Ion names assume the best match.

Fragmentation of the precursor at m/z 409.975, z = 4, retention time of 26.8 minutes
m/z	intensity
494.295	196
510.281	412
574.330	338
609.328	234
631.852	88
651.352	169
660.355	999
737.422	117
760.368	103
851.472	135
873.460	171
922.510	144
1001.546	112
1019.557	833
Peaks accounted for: 494.295 y4, 609.328 y5, 737.422 y6, 851.472 y7, 922.510 y8, 1019.557 y9, 510.281 y9^2, 574.330 y10^2, 631.852 y11^2, 660.355 y12^2, 1001.546 y9-H2O, 651.352 y12-H2O^2
Rank 1: FGLGDKPANKDYALK
Match confidence: 99%
PTMs: none
Calculated monoisotopic mass: 1635.8621 Da
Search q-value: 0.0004

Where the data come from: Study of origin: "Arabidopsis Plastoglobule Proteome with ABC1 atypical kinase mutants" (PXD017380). Species sampled: Arabidopsis thaliana. Conditions of this sample: strain: Col-0; time: 2.5 weeks growth; medium: soil, 16 hour photoperiod. The enzyme used for digestion was trypsin. Run on Q Exactive.